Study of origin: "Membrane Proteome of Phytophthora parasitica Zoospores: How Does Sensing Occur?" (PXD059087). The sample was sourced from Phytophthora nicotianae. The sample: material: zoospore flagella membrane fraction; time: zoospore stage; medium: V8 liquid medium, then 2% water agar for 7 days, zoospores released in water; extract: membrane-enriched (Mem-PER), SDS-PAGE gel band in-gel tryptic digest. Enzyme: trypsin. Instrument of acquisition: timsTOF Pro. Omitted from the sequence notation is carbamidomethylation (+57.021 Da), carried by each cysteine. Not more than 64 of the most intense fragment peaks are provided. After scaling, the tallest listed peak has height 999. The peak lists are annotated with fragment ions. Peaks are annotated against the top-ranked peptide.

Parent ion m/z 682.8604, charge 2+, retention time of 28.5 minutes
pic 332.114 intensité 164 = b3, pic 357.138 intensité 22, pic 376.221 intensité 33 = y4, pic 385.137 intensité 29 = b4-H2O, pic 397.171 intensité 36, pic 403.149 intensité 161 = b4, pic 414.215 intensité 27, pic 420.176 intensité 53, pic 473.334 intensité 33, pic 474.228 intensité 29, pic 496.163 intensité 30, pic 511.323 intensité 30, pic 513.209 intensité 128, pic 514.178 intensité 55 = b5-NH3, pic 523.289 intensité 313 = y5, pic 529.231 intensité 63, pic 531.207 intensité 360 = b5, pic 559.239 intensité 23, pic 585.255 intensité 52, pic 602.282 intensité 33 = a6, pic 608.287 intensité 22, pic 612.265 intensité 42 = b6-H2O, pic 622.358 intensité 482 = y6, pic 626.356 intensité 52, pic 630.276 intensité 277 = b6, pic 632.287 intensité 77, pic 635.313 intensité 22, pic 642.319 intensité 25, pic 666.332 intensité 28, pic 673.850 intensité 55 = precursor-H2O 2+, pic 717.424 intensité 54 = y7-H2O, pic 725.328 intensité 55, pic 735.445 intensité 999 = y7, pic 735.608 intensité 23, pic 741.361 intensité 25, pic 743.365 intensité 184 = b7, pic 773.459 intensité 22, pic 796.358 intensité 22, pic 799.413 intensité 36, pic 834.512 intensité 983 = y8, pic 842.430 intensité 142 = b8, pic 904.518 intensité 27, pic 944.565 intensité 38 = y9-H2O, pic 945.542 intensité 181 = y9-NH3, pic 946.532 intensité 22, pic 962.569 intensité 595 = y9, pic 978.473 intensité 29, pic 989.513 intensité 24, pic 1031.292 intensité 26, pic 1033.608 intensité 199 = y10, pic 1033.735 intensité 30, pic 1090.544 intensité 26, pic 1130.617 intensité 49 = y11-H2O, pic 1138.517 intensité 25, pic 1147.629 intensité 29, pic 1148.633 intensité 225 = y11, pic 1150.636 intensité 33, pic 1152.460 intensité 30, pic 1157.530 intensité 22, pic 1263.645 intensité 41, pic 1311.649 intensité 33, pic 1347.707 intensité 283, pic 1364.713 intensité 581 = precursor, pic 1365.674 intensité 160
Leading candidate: TDDAQVLVFAGTK
Confidence in the match: high, 99%
Other candidates: -
Modifications: none
Calculated monoisotopic mass: 1363.6983 Da
Precursor error: +5.8 ppm
Neutral mass: 1363.706 Da
Order not shown by the fragments: T1-D2, A10-K13